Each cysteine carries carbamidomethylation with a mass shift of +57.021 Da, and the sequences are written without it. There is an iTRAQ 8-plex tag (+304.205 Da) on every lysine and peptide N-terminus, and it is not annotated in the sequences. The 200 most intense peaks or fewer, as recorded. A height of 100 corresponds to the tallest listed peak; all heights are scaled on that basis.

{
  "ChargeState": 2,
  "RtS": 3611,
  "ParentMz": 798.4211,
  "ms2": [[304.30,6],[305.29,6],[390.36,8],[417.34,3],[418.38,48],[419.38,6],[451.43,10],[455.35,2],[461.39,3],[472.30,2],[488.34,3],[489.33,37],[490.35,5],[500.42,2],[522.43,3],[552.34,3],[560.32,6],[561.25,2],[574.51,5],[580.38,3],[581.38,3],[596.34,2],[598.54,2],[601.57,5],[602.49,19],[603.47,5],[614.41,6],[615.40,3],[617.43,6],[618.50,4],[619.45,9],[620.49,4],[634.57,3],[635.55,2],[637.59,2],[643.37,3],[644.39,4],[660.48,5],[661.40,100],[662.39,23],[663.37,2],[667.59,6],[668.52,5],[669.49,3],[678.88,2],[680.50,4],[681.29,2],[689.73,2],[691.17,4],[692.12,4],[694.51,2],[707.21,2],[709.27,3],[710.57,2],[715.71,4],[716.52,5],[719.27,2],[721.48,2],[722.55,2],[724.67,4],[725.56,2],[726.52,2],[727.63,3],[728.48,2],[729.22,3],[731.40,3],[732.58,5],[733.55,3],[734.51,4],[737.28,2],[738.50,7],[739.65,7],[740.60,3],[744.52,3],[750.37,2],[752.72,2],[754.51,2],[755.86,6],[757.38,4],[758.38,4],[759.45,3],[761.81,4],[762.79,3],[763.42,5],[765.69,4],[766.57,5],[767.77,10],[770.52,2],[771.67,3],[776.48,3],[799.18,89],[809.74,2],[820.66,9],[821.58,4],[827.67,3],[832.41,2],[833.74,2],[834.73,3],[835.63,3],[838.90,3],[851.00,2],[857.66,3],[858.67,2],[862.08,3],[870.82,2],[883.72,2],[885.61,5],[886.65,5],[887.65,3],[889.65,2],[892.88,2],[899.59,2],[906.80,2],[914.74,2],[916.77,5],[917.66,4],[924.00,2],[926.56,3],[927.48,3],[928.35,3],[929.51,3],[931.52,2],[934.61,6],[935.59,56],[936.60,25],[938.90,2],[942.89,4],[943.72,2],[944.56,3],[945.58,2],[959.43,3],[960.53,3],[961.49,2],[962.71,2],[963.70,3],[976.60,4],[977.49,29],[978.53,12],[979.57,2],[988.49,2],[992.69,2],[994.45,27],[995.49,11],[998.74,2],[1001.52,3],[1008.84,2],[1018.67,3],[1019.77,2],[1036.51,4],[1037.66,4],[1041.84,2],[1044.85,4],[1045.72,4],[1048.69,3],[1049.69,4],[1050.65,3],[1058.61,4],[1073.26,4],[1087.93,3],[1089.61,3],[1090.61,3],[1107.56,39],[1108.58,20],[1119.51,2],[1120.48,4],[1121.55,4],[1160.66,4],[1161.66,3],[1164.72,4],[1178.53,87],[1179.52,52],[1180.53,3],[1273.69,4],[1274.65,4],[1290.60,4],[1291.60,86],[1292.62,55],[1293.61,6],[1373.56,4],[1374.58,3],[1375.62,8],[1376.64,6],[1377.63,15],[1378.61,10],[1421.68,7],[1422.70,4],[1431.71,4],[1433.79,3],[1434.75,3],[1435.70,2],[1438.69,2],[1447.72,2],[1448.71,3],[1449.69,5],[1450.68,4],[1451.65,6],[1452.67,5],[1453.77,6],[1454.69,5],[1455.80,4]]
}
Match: LAIW[+31.9898]DTAGQER
Confidence: 0.90
Formula: C62[13C]7H110N19[15N]O23
Theoretical neutral mass: 1594.8258 Da
Matched intensity: 44%
Bonds covered: 10 of 10
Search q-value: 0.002
Measured neutral mass: 1594.828 Da
Peak assignments: 304.30 [y2], 489.33 [y4], 560.32 [y5], 661.40 [y6], 994.45 [y8], 1107.56 [y9], 1178.53 [y10], 418.38 [b1], 602.49 [b3], 820.66 [b4], 935.59 [b5], 1164.72 [b8], 1421.68 [b10], 643.37 [y6-H2O], 977.49 [y8-NH3], 390.36 [a1], 461.39 [a2], 574.51 [a3], 419.38 [b1 13C], 490.35 [y4 13C], 561.25 [y5 13C], 603.47 [b3 13C], 662.39 [y6 13C], 821.58 [b4 13C], 936.60 [b5 13C], 978.53 [y8-NH3 13C], 995.49 [y8 13C], 1108.58 [y9 13C], 1179.52 [y10 13C], 1422.70 [b10 13C]

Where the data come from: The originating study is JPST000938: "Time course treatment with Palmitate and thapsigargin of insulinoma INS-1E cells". The sample analysed here came from Rattus rattus. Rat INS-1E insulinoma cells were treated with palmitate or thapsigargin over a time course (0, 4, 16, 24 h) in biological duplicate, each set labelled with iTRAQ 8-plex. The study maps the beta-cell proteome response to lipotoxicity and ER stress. Digested with trypsin. Instrument: LTQ Orbitrap Velos; fragmentation: CID. Fragment m/z values are accurate only to about 0.5.